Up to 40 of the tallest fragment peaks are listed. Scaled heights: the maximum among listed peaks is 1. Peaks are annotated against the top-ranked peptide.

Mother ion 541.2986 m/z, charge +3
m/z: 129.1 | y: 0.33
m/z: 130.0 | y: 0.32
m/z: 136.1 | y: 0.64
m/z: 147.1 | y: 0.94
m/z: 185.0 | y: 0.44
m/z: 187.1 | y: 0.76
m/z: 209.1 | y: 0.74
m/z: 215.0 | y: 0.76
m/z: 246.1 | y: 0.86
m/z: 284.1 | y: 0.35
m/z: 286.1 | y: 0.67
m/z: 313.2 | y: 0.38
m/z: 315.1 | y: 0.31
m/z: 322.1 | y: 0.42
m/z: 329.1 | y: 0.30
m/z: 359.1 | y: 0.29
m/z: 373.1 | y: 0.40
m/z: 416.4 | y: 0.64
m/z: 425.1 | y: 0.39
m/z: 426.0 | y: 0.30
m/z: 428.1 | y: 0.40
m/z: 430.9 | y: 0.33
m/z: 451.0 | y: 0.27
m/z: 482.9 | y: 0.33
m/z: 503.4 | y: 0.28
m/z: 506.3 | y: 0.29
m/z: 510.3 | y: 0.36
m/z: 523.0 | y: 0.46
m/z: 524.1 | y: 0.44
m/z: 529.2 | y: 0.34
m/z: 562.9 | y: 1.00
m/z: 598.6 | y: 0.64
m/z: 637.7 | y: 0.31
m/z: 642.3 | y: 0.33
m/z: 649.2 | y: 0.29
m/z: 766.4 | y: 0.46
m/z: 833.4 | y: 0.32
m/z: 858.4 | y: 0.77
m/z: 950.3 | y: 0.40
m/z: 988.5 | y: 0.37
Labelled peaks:
147.1 → y1 +K
246.1 → y2 +V
359.1 → y3 +L
529.2 → y5 +LG
642.3 → y6 +L
858.4 → y8 +SE
562.9 → y10^2+ +HE
598.6 → y11^2+ +A
215.0 → b2 +(ac)-GD
187.1 → a2
286.1 → a3
Ranked matches:
- (ac)-GDVLAHESELLGLVK (0.99)
Chemical formula: C72H120N18O24; Calculated mass: 1620.8723 Da; Mass error: +1.0 ppm; Bond coverage: 9 of 14; Source protein: LisH domain-containing protein ARMC9 (Armc9, A1A5P5); Organism: Rattus norvegicus; Precursor neutral mass: 1620.874 Da

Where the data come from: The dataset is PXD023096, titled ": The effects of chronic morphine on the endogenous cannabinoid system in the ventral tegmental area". The sample comes from Rattus norvegicus. Experimental condition: strain: Sprague Dawley; material: ventral tegmental area tissue; extract: RIPA lysate, SDS-PAGE in-gel trypsin digest. Acquisition instrument: Orbitrap Fusion Lumos. MS2 resolution: low (0.5 m/z tolerance).